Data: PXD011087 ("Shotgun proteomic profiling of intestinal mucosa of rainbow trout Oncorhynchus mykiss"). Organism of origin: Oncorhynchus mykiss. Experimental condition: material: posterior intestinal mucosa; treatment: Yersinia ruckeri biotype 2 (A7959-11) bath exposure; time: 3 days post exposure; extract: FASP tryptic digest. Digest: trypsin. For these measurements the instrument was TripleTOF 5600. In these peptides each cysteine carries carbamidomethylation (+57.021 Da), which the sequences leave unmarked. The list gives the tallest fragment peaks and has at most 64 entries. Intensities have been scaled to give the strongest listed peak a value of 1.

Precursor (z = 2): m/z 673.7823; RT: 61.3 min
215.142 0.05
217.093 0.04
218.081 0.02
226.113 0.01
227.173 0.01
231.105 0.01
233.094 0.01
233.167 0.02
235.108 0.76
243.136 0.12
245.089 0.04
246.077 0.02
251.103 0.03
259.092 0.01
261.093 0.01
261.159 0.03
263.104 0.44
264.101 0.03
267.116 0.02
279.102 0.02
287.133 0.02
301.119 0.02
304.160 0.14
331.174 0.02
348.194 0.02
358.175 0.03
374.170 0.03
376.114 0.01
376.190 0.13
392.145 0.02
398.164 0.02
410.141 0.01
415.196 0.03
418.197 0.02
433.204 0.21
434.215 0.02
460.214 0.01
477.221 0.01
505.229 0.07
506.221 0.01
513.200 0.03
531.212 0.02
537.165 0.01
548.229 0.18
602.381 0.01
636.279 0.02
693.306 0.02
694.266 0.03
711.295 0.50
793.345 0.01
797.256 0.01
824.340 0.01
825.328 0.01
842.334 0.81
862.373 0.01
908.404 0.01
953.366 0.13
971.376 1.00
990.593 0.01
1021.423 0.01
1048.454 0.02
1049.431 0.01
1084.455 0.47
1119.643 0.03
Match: DFLEMYDEER
Estimated confidence: 99%
Modifications: none | Backbone bonds with an ion: 7 of 9 | Measured neutral mass: 1345.550 Da | Residues whose order the peaks leave open: D1-F2, E9-R10
Ion assignments:
ion	m/z
y2	304.160
y3	433.204
y4	548.229
y5	711.295
y6	842.334
y7	971.376
y8	1084.455
b2	263.104
b3	376.190
b4	505.229
b5	636.279
y2-17	287.133
y3-18	415.196
y4-17	531.212
y5-17	694.266
y7-18	953.366
b2-18	245.089
b3-18	358.175
a2	235.108
a3	348.194
int(FL-28)	233.167
int(LE)	243.136
int(EE)	259.092
int(FL)	261.159
int(MYD)	410.141